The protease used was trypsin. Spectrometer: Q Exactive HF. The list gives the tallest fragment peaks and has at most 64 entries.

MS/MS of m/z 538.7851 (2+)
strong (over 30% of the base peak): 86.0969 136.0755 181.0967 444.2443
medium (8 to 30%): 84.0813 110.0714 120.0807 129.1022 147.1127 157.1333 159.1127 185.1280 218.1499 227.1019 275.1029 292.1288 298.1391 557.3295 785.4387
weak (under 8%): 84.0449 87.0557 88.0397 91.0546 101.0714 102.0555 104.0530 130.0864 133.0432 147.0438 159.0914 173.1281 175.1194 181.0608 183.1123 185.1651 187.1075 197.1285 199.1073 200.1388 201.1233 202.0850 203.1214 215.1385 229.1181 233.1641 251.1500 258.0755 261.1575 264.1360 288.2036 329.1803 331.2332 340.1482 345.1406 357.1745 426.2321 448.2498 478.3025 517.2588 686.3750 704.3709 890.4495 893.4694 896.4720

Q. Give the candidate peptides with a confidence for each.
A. YQVELPEAK (very strong, 99%)

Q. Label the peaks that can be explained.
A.
m/z 147.1127: y1
m/z 218.1499: y2
m/z 444.2443: y4
m/z 557.3295: y5
m/z 686.3750: y6
m/z 785.4387: y7
m/z 292.1288: b2
m/z 129.1022: y1-H2O
m/z 130.0864: y1-NH3
m/z 200.1388: y2-H2O
m/z 201.1233: y2-NH3
m/z 329.1803: y3-H2O
m/z 426.2321: y4-H2O
m/z 896.4720: y8-NH3
m/z 448.2498: y8-H2O 2+
m/z 275.1029: b2-NH3
m/z 264.1360: a2
m/z 199.1073: internal PE-CO
m/z 227.1019: internal PE
m/z 229.1181: internal VE
m/z 298.1391: internal PEA
m/z 357.1745: internal QVE
m/z 84.0449: imm E-H2O
m/z 84.0813: imm K-NH3
m/z 86.0969: imm L/I
m/z 101.0714: imm Q
m/z 102.0555: imm E
m/z 136.0755: imm Y

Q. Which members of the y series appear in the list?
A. y1, y2, y4, y5, y6 and y7.